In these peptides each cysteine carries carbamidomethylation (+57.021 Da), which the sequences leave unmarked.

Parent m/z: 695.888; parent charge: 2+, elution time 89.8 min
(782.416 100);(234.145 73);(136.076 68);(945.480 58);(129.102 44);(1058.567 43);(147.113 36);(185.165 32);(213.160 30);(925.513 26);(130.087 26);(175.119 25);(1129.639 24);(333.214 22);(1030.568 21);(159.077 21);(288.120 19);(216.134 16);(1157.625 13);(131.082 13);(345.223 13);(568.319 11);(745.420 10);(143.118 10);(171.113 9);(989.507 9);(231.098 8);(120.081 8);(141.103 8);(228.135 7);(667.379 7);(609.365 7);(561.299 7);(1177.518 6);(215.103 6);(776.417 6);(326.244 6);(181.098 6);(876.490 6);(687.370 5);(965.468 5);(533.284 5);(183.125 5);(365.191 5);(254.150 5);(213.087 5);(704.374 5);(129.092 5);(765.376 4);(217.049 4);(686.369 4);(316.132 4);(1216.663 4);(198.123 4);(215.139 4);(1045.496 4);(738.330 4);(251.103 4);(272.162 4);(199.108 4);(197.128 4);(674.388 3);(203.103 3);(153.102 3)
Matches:
1. (+26.02)-RAQSVVDYLVSK - 80%
Neutral mass: 1389.761 Da
Peak identities:
147.113  y1+
234.145  y2+
333.214  y3+
609.365  y5+
183.125  b1+
568.319  b5+
782.416  b7+
945.480  b8+
1058.567  b9+
1157.625  b10+
129.102  y1-H2O+
130.087  y1-NH3+
216.134  y2-H2O+
365.191  b3-NH3+
1030.568  a9+
1129.639  a10+
687.370  precursor-NH3++
185.165  LV-CO internal
213.160  LV internal
215.103  VD internal
136.076  Imm-Y

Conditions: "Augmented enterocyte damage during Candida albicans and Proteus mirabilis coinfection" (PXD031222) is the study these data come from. The study's record names Candida albicans and Proteus mirabilis HI4320. The peptides come from proteins digested with trypsin. The mass spectrometer was Q Exactive HF.